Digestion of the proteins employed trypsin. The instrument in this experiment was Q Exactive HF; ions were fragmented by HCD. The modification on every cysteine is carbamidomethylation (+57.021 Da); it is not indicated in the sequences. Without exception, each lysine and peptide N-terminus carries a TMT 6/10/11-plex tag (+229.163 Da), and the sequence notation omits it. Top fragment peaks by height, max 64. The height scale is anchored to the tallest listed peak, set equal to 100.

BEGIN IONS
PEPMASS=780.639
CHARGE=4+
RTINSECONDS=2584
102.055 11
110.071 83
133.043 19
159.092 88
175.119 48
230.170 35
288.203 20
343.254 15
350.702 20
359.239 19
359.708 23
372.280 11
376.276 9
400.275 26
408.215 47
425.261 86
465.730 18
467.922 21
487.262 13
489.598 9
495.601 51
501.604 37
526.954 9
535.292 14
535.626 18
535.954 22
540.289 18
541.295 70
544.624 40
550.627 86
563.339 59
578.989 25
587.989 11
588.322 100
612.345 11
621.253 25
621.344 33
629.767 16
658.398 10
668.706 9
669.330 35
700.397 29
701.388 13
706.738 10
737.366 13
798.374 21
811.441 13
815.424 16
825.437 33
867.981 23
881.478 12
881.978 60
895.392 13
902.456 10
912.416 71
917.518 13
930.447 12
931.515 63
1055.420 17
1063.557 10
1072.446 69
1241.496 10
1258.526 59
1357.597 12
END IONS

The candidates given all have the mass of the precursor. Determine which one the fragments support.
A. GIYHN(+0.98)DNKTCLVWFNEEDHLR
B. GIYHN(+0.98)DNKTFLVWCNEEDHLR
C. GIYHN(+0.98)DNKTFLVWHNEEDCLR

Selected: B, GIYHN(+0.98)DNKTFLVWCNEEDHLR.

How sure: confident
Assignments: b11+++ = 588.32; immonium W = 159.09; y3 = 425.26; b10+++ = 550.63; immonium H = 110.07; y7 = 912.42; y8 = 1072.45; b12++ = 931.52; b11++ = 881.98; y9 = 1258.53; b3 = 563.34; y1 = 175.12; b5++ = 408.22; b9+++ = 501.60; tag ion = 230.17; y5 = 669.33; b12+++ = 621.34; b10++ = 825.44; b4 = 700.40; b2 = 400.28; y9-NH3++ = 621.25; y6 = 798.37; b8+++ = 467.92; b4++ = 350.70; y2 = 288.20; immonium C(cam) = 133.04; y4 = 540.29; b6++ = 465.73; y8-NH3 = 1055.42; y9++ = 629.77; b5 = 815.42; y7-NH3 = 895.39; b6 = 930.45; y10 = 1357.60; a2 = 372.28; immonium E = 102.06; y9-NH3 = 1241.50; a6 = 902.46